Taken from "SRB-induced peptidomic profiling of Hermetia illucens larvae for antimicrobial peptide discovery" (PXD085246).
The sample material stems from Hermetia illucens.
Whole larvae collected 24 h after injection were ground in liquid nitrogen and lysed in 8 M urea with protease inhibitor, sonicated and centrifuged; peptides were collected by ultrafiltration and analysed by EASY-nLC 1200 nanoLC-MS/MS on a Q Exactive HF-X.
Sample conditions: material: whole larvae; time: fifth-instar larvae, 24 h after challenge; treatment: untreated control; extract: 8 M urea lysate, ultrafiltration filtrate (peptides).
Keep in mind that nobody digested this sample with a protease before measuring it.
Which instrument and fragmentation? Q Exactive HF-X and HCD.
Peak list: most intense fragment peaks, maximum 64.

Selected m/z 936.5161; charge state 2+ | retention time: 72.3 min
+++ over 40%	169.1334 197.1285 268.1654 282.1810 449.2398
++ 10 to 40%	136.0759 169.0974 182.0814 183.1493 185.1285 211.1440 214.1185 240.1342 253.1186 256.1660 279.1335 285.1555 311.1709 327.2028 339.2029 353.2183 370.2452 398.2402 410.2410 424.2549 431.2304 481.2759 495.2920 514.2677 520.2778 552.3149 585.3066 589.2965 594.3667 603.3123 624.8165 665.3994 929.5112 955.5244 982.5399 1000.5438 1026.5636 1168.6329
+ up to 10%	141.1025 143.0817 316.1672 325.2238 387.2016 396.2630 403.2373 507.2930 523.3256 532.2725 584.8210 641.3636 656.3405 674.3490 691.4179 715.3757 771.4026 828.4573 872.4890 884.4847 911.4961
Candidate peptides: {"IAAAAPVAYTAPAIAAPVAY": 0.99}
Elemental formula: C89H138N20O24
Mass error: -0.9 ppm
Backbone bonds with an ion: 15 of 19
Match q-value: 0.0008
Source protein: Uncharacterized protein (HERILL_LOCUS5713, A0A7R8UKV4)
Position in protein: 128-147
Protein's organism: Hermetia illucens
Neutral mass: 1871.018 Da
Residues whose order the peaks leave open: I1-A2, P12-A13, I14-A15, P17-V18
Matched peaks: y1 = 182.0814; y2 = 253.1186; y4 = 449.2398; y5 = 520.2778; y9 = 872.4890; b2 = 185.1285; b3 = 256.1660; b4 = 327.2028; b5 = 398.2402; b6 = 495.2920; b7 = 594.3667; b8 = 665.3994; b9 = 828.4573; b10 = 929.5112; b11 = 1000.5438; b13 = 1168.6329; y4-18 = 431.2304; y11-18 = 1026.5636; b10-18 = 911.4961; b11-18 = 982.5399; a5 = 370.2452; internal AAA = 214.1185; internal AAP = 240.1342; internal APV = 268.1654; internal PAI = 282.1810; internal AAAA = 285.1555; internal AAAP = 311.1709; internal AAPV = 339.2029; internal APAI = 353.2183; internal PAIAA = 424.2549; internal PVAYTA = 603.3123; Imm-Y = 136.0759